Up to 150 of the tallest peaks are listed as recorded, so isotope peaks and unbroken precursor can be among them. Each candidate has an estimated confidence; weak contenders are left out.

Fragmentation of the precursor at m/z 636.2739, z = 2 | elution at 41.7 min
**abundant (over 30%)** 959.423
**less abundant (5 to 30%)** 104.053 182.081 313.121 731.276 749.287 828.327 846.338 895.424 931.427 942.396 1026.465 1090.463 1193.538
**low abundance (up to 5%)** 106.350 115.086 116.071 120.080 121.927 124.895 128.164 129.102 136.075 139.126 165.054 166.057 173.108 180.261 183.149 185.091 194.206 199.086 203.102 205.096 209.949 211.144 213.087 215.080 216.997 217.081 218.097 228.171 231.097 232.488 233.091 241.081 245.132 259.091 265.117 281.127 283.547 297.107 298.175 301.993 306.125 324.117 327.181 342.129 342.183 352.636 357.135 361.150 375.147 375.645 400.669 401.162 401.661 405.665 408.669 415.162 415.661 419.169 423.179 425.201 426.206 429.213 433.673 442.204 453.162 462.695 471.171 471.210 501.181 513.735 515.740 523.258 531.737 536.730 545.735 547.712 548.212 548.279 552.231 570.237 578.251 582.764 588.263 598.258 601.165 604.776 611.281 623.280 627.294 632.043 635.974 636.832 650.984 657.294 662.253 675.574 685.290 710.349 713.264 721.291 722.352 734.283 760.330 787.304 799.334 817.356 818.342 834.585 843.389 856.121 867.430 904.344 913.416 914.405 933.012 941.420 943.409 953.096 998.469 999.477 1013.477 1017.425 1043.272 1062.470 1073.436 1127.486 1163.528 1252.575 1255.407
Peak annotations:
  182.08 y1 +Y
  313.12 y2 +M
  523.26 y4 +PL
  419.17 b3 +RM(+15.99)D
  548.21 b4 +E
  662.25 b5 +N
  749.29 b6 +S
  375.15 b6++
  846.34 b7 +P
  959.42 b8 +L
  1090.46 b9 +M
  545.74 b9++
  401.16 b3-H2O
  598.26 b5-CH4SO
  685.29 b6-CH4SO
  731.28 b6-H2O
  828.33 b7-H2O
  415.16 b7-NH3++
  895.42 b8-CH4SO
  941.42 b8-H2O
  942.40 b8-NH3
  471.21 b8-H2O++
  1026.47 b9-CH4SO
  1073.44 b9-NH3
  536.73 b9-H2O++
  721.29 a6
  818.34 a7
  931.43 a8
  1062.47 a9
  183.15 int PL-CO
  185.09 int SP
  211.14 int PL
  245.13 int LM
  298.18 int SPL
  342.18 int PLM
  429.21 int SPLM
  104.05 imm. M
  136.08 imm. Y
  375.65 b6++ M+1
Interpretation: RM(+15.99)DENSPLMY
Assignment confidence: 0.99
Modifications: oxidation on M2 | Calculated monoisotopic mass: 1270.5322 Da | Precursor error: +0.8 ppm | Intensity explained: 81% | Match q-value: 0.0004 | Protein match: Inositol 1,4,5-trisphosphate-gated calcium channel ITPR1 (ITPR1, Q14643) | Residues: 1374-1383 | Protein's organism: Homo sapiens | Measured neutral mass: 1270.533 Da | Residues whose order the peaks leave open: R1-D3

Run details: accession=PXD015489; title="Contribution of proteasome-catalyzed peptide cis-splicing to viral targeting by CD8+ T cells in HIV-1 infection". organism=Homo sapiens. The study asks whether proteasome-catalyzed peptide cis-splicing generates HLA class I-bound HIV-1 epitopes on infected cells. HLA-I peptides were immunoprecipitated from HIV-1-infected and uninfected human cell lines (C8166 T cells and CD4.221 single HLA allele transfectants) and sequenced de novo by LC-MS/MS to find spliced viral peptides. Cells lysed, HLA-I complexes immunoprecipitated with W6/32, peptides acid-eluted, RP-HPLC fractionated (odd/even pools without beta2-microglobulin), label-free LC-MS/MS on Orbitrap Fusion Lumos with de novo sequencing. Conditions of this sample: strain: C8166; material: T cell line cells; treatment: HIV-1 IIIB infection; extract: HLA class I-bound peptides (W6/32 immunoprecipitation). The experiment did not involve protease digestion of the sample. Mass spectrometer used: Orbitrap Fusion Lumos.